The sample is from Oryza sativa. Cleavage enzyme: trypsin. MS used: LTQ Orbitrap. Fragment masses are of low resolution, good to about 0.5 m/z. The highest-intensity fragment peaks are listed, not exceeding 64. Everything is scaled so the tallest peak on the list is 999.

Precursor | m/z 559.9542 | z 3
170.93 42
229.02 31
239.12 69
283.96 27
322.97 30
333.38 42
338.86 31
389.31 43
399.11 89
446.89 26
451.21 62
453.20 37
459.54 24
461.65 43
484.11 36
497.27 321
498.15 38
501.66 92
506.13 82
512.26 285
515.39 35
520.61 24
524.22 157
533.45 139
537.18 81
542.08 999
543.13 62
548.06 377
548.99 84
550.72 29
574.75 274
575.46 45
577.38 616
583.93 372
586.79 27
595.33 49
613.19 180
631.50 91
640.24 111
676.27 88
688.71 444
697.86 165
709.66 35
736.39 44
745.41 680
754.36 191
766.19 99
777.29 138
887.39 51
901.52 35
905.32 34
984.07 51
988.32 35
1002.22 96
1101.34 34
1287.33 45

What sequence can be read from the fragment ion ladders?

The precursor at m/z 559.9542, charge 3+, has a neutral mass of 1676.841 Da.

The y series is read from the C-terminus and starts from water plus a proton (19.018):
y(n) 506.13: +487.11 = a gap (residues unknown)
y(n) 577.38: +71.25 = A
y(n) 676.27: +98.89 = V
y(n) 777.29: +101.02 = T
y(n) 905.32: +128.03 = K/Q
Whole peptide (MH+) minus the last y ion: 772.53 = a gap (residues unknown)

b series, read from the N-terminus, beginning at a proton (1.007):
b2 170.93: +169.92 = a gap that fits A + V, or G + L/I (order open)
b3 283.96: +113.03 = L/I
b4 399.11: +115.15 = D
b5 512.26: +113.15 = L/I
b6 613.19: +100.93 = T
b(n) 1101.34: +488.15 = a gap (residues unknown)

Given the precursor mass, the b ion at 613.19 and the y ion at 905.32 break bonds that are 160.35 apart: C(+57.02)

These singly charged ions give only part of the sequence: [169.92 Da]LDLTC[Carbamidomethyl](K/Q)TVA[487.11 Da]. Any L could be I.

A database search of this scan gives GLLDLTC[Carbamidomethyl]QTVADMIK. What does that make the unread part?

169.92 = GL (calculated 170.106)
487.11 = DMIK (calculated 487.246)
The whole peptide comes to 1676.848 Da, against 1676.841 measured.

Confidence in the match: 99%
Annotated peaks: 170.93 (b2); 283.96 (b3); 389.31 (y7++); 399.11 (b4); 451.21 (b8++); 453.20 (y8++); 501.66 (b9++); 506.13 (y4); 512.26 (b5); 524.22 (y9-H2O++); 533.45 (y9++); 542.08 (b10-H2O++); 574.75 (y10-H2O++); 577.38 (y5); 583.93 (y10++); 586.79 (b11++); 595.33 (b6-H2O); 613.19 (b6); 631.50 (y11-H2O++); 640.24 (y11++); 676.27 (y6); 688.71 (y12-H2O++); 697.86 (y12++); 709.66 (b13++); 745.41 (y13-H2O++); 754.36 (y13++); 766.19 (b14++); 777.29 (y7); 887.39 (y8-H2O); 905.32 (y8); 1101.34 (b10)